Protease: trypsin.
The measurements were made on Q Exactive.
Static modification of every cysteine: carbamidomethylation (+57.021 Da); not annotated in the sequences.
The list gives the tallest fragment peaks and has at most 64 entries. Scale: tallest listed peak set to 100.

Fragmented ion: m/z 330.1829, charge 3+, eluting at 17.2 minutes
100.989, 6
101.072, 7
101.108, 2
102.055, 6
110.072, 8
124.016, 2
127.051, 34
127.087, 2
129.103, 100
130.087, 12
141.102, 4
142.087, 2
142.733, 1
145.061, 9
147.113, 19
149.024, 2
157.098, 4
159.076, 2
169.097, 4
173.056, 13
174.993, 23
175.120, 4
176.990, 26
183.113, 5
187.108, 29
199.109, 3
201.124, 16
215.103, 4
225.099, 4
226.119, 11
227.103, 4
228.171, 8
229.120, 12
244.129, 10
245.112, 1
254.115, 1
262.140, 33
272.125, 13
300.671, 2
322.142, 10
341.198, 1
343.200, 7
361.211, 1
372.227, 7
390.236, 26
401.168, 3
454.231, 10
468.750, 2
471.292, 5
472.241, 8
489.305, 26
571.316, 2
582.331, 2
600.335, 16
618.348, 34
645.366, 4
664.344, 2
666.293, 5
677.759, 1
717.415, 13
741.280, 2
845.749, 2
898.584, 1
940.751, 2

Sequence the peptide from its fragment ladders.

Precursor at m/z 330.1829 and 3+, hence neutral mass 987.527 Da.

y ladder from the C-terminus, baseline water + proton = 19.018:
y1 147.113: +128.095 = K
y2 262.140: +115.027 = D
y3 390.236: +128.096 = K
y4 489.305: +99.069 = V
y5 618.348: +129.043 = E
y6 717.415: +99.067 = V
Delta mass, final y ion to intact peptide (MH+): 271.12 = maybe D + R; order not shown

The b ladder begins at 1.007 (a proton) and is read from the N-terminus:
b? 157.098: +156.091 = maybe R, or G + V; order not shown
b? 272.125: +115.027 = D

From these steps alone: <gap 156.091>DVEVKDK.

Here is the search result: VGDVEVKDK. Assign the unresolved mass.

The gap of 156.091 is VG, calculated 156.090.
Its calculated mass is 987.524 Da, and the precursor gives 987.527.

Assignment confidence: near certain
Fragment assignments: y1 at 147.113; y2 at 262.140; y3 at 390.236; y4 at 489.305; y5 at 618.348; y6 at 717.415; b2 at 157.098; b3 at 272.125; y1-NH3 at 130.087; y2-NH3 at 245.112; y3-H2O at 372.227; y3-NH3++ at 187.108; y4-H2O at 471.292; y5-H2O at 600.335; y5-H2O++ at 300.671; b3-H2O at 254.115; a2 at 129.103; a3 at 244.129; GD-CO internal at 145.061; GD internal at 173.056; VE-CO internal at 201.124; DV internal at 215.103; VK internal at 228.171; VE internal at 229.120; VKD internal at 343.200; GDVE internal at 401.168; EVKD internal at 472.241; imm(K) at 101.108; imm(E) at 102.055